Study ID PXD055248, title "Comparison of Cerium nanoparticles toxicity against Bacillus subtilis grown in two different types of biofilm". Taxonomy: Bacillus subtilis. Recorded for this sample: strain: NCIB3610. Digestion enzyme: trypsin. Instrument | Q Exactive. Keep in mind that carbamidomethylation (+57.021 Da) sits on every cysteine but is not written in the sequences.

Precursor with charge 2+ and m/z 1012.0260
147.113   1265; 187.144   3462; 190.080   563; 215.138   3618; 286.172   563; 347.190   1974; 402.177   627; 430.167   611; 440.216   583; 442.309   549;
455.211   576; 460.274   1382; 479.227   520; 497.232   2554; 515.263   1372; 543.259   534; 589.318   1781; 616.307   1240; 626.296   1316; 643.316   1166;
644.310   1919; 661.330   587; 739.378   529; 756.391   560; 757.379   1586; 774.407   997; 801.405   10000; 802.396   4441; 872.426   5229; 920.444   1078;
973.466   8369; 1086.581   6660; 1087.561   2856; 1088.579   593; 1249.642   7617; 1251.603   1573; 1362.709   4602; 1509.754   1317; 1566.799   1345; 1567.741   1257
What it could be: {"TLAGNGFLYLTAPDELAEK": "secure, 99%"}
PTMs: none | Chemical formula: C92H143N21O30 | Intensity explained: 81% | Protein: Major intracellular serine protease (isp, P11018) | Location: 292-310 | Neutral mass: 2022.037 Da | Residues whose order the peaks leave open: T1-L2, G4-N5, P13-D14, A17-E18
Annotation:
147.11	y1
187.14	a2
215.14	b2
286.17	b3
347.19	y3
440.22	b5-NH3
455.21	internal PDEL
460.27	y4
497.23	b6-NH3
589.32	y5
616.31	y11-H2O 2+
643.32	b7-H2O
644.31	b7-NH3
661.33	b7
756.39	b8-H2O
757.38	b8-NH3
774.41	b8
801.41	y7
872.43	y8
920.44	b9-NH3
973.47	y9
1086.58	y10
1249.64	y11
1362.71	y12
1509.75	y13
1566.80	y14